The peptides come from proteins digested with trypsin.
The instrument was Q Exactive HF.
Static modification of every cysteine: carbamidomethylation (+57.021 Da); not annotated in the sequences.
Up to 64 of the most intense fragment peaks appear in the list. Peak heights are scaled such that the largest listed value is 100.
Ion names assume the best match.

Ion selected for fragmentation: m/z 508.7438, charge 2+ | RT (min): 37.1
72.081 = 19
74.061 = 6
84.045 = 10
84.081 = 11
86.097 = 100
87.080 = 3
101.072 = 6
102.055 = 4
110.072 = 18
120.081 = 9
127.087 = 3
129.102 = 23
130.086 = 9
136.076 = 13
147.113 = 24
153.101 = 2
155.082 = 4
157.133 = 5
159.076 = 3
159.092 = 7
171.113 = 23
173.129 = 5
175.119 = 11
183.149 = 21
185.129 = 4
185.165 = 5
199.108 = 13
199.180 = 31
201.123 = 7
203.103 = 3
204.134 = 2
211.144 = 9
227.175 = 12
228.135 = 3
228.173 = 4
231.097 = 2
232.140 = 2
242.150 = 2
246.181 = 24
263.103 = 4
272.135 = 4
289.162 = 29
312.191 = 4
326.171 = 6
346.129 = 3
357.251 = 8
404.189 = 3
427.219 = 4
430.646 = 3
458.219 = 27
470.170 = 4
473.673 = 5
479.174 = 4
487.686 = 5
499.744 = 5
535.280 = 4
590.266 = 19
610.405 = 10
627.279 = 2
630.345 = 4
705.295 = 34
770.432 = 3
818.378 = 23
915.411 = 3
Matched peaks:
ion	m/z
a1	74.061
imm(L/I)	86.097
imm(W)	159.092
a2	171.113
y1	175.119
int. PL-CO	183.149
b2	199.108
int. PL	211.144
y2-NH3	272.135
y2	289.162
b3	312.191
int. PLD	326.171
y3	404.189
b4	427.219
y7 2+	458.219
y4	590.266
int. PLDWD	627.279
y5	705.295
y6	818.378
Peptide matches:
  TPLDWDNR (prob. 99%)
Mods: none
Calculated monoisotopic mass: 1015.4723 Da
Precursor mass error: +0.7 ppm
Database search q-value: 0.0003
Neutral mass: 1015.473 Da
Order not fixed by the main ion series: none